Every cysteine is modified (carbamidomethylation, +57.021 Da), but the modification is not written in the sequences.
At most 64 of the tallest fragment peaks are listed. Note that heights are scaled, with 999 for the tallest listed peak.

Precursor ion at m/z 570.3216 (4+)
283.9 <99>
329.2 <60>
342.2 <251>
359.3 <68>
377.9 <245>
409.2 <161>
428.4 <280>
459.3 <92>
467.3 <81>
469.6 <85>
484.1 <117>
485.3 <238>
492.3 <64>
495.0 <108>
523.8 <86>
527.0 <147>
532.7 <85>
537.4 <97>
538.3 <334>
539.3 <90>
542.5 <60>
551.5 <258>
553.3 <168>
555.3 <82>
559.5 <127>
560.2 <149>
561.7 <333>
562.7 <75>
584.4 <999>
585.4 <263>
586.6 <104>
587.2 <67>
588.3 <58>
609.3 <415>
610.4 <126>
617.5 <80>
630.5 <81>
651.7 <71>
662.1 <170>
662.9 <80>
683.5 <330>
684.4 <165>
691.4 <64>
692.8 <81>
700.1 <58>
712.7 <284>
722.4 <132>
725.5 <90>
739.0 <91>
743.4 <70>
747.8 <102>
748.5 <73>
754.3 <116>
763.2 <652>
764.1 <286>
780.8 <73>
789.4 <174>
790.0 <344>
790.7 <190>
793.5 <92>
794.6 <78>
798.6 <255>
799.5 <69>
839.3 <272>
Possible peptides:
#1 RLGASVVATTM(+15.99)VPHVIASIPDK - high
Modifications: oxidation on M11
Chemical formula: C100H172N28O30S
Precursor mass error: +2.5 ppm
Explained intensity: 44%
Cleavages seen: 11 of 21
Protein's organism: Cutibacterium granulosum
Precursor neutral mass: 2277.257 Da
Ions assigned:
y3: 359.3
y5: 559.5
y6: 630.5
y7: 743.4
y12 2+: 662.1
y13 2+: 712.7
y14 2+: 763.2
y15 2+: 798.6
y19 3+: 651.7
b5: 485.3
b6: 584.4
b7: 683.5
b8 2+: 377.9
b9 2+: 428.4
y5-NH3: 542.5
y7-H2O: 725.5
b7 2+ or y3-NH3: 342.2
b6 M+1: 585.4
b7 M+1: 684.4

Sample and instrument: In terms of species, the sample is from Cutibacterium granulosum DSM 20700. The sample was digested using trypsin. Spectra from Orbitrap Fusion Lumos, fragmentation method CID. Fragment m/z values are accurate only to about 0.5.